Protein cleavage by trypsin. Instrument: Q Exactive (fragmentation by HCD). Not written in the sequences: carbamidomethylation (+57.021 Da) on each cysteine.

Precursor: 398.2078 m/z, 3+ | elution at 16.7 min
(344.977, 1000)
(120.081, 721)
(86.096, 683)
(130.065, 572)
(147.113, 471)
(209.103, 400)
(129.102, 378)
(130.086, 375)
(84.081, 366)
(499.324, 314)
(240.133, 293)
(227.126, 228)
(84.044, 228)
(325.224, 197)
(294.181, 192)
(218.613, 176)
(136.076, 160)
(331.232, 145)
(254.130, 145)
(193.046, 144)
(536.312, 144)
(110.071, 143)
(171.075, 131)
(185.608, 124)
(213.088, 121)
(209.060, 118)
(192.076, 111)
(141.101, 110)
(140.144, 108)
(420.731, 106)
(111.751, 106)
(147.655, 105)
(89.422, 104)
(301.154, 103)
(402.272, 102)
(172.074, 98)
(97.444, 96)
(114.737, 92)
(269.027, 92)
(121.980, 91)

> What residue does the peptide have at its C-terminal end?
The residue is lysine (K).

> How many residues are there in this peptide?
The peptide has 11 residues.

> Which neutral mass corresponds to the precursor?
The m/z less the proton mass (1.00728), all multiplied by 3, is 1191.602 Da.

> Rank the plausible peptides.
AHPDWSPAAIK (prob. 0.99)

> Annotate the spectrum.
imm(L/I) 86.096
y1 147.113
b2 209.103
y1-H2O 129.102
y1-NH3 130.086
imm(K-NH3) 84.081
y5 499.324
internal-PAA 240.133
y3 331.232
imm(H) 110.071
y4 402.272

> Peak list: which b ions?
b2.

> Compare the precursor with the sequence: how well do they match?
m/z (calc) = 398.2085; error = -1.7 ppm.